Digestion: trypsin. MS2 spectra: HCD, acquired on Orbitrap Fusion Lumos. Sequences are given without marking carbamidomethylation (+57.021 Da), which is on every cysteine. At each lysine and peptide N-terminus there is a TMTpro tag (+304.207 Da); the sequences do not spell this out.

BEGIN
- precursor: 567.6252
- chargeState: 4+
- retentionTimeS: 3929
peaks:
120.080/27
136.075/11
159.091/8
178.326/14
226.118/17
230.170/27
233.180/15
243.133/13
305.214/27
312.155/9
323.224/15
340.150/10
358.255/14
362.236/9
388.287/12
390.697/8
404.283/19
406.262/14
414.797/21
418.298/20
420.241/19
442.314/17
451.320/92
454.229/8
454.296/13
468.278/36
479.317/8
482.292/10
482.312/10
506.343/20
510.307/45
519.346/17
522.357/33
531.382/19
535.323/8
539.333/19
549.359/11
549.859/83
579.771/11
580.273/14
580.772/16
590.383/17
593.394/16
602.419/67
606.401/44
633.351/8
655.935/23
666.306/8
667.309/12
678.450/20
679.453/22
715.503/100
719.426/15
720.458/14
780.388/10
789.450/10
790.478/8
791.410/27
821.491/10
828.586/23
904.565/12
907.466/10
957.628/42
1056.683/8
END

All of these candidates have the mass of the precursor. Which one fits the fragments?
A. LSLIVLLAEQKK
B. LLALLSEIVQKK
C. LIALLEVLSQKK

Which one? C, LIALLEVLSQKK. How many b and y ions does each candidate match? 4 for A, 9 for B and 13 for C.

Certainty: almost certain
Ion assignments: LE internal 243.133; cleaved tag 305.214; b1 418.298; y2²⁺ 442.314; y1 451.320; y3²⁺ 506.343; b2 531.382; y4²⁺ 549.859; b3 602.419; y5²⁺ 606.401; y6²⁺ 655.935; b4 715.503; y7²⁺ 720.458; b5 828.586; b6 957.628